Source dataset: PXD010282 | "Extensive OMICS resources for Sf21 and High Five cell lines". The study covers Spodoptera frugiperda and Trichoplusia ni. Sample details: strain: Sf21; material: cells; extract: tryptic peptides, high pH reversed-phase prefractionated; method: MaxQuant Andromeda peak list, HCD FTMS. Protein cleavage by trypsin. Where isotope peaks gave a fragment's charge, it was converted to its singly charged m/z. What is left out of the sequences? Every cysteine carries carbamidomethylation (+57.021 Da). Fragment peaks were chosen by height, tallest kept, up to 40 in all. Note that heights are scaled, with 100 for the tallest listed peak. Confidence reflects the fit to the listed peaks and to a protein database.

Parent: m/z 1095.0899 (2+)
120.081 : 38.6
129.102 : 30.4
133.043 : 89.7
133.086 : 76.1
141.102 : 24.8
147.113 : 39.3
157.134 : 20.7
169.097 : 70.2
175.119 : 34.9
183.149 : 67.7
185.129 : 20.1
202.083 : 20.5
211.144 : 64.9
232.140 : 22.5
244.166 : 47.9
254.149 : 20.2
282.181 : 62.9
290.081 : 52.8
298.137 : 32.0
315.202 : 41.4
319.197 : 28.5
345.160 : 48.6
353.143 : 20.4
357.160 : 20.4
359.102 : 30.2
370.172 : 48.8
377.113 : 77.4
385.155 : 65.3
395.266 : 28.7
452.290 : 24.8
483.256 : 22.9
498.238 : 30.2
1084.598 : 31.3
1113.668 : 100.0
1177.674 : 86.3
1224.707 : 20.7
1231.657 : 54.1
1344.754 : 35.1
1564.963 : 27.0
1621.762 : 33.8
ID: ALCESPILQPFLM(ox)QLLTAK - strong
Modifications: oxidation on M13
Formula: C99H165N23O28S2
Mass error: +0.8 ppm
Matched intensity: 29%
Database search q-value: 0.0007
Fragment annotation:
mz,ion
147.113,y1 +K
319.197,y3 +TA
1177.674,y10
185.129,b2 +AL
345.160,b3 +C
129.102,y1-H2O
1113.668,y10-CH4SO
157.134,a2
120.081,imm F
133.043,imm C(cam)